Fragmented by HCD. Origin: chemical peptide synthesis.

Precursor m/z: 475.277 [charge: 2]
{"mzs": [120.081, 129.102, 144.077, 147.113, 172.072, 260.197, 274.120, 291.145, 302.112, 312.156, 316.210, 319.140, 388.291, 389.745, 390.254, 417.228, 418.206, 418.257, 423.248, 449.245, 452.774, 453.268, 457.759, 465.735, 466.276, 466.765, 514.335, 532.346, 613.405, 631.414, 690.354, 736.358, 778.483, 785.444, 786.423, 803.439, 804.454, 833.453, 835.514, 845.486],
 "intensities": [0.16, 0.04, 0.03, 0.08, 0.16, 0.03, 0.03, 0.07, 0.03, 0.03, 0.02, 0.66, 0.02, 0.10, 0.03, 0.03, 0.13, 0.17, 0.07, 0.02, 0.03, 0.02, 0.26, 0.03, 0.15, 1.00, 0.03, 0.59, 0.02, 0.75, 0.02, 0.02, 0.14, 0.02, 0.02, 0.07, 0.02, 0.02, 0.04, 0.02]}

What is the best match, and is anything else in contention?
NGFVGSKLK (confidence 0.99)

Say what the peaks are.
120.081  imm. F
129.102  y1-H2O+
144.077  a2+
147.113  y1+
172.072  b2+
260.197  y2+
291.145  a3+
302.112  b3-NH3+
316.210  y6++
319.140  b3+
388.291  y3+
389.745  y7++
418.206  b4+
418.257  y8++
466.276  prec-H2O++
466.765  prec-NH3++
514.335  y5-H2O+
532.346  y5+
613.405  y6-H2O+
631.414  y6+
690.354  b7+
778.483  y7+
803.439  b8+